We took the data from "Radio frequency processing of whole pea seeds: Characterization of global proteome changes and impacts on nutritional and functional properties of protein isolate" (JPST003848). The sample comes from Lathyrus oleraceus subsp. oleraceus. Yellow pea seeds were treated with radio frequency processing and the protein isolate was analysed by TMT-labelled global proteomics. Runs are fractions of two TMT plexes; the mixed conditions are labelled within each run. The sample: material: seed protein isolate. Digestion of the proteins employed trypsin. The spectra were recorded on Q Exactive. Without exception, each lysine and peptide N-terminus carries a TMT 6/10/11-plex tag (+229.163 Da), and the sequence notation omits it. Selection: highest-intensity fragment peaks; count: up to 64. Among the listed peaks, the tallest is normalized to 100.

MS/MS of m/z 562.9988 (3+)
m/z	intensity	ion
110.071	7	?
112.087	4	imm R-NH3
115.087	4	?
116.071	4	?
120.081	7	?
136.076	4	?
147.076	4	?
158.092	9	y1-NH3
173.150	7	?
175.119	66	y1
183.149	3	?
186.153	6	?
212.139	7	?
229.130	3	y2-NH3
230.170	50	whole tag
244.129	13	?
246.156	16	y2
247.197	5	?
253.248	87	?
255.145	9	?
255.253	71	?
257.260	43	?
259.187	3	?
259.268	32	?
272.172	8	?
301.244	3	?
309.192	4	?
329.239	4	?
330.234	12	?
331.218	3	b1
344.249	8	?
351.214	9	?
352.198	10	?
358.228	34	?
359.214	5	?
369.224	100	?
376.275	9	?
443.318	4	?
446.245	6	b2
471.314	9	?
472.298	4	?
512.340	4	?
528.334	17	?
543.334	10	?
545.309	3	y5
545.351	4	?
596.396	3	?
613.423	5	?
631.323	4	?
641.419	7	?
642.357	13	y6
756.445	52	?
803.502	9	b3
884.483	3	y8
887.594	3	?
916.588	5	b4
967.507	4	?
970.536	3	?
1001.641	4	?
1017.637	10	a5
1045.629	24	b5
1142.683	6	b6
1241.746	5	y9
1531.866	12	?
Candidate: TDKIEPLGEAR
How sure: confident
PTMs: only the fixed ones
Chemical formula: C68[13C]8H129N17[15N]2O23
Calculated monoisotopic mass: 1685.9718 Da
Error: +1.7 ppm
Intensity explained: 26%
Cleavages seen: 8 of 10
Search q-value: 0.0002
Order not fixed by the main ion series: L7-E9